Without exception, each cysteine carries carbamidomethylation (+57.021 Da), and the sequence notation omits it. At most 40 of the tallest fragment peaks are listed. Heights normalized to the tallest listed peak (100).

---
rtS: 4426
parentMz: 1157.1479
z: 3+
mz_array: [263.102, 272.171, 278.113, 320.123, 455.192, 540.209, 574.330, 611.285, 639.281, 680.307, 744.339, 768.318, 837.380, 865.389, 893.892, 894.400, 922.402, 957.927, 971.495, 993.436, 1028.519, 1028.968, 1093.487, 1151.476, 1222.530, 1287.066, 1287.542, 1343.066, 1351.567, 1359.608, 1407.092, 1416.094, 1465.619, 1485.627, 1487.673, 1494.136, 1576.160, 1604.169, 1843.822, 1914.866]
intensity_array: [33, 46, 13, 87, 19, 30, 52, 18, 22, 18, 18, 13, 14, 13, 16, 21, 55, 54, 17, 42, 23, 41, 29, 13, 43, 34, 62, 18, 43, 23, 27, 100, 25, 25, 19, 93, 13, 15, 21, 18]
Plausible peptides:
- DFGYGVEEEEEEAAAGGGGGAGAGGGCGPGGADSSKPR, 99%
PTMs: only the fixed ones
Calculated monoisotopic mass: 3468.4396 Da
Explained intensity: 92%
Cleavages seen: 21 of 37
Organism: Cricetulus griseus
Neutral mass: 3468.422 Da
Order taken from the database: D1-F2, G18-A21, G22-A23, G24-C27, P29-D33, S34-K36, P37-R38
What each peak is: b2 263.102 | y2 272.171 | GYG internal 278.113 | b3 320.123 | b5 540.209 | y5 574.330 | a6 611.285 | b6 639.281 | y15++ 680.307 | y17++ 744.339 | b7 768.318 | y21++ 865.389 | y22++ 893.892 | y22++ M+1 894.400 | y23++ 922.402 | y24++ 957.927 | y10 971.495 | y25++ 993.436 | y11 1028.519 | y26++ 1028.968 | y27++ 1093.487 | precursor-NH3+++ 1151.476 | y29++ 1222.530 | y30++ 1287.066 | y31-NH3++ 1343.066 | y31++ 1351.567 | y15 1359.608 | y32-H2O++ 1407.092 | y32++ 1416.094 | y33++ 1465.619 | y34-NH3++ 1485.627 | y17 1487.673 | y34++ 1494.136 | y36++ 1604.169 | y23 1843.822 | y24 1914.866

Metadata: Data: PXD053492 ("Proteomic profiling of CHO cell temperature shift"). The sample is from Cricetulus griseus. Sample details: strain: CHO-K1 (monoclonal antibody producing); material: cells; medium: SFM-II; treatment: 37 °C (no shift). Peptides were produced with trypsin as the protease. Instrument and fragmentation method: Orbitrap Eclipse, HCD.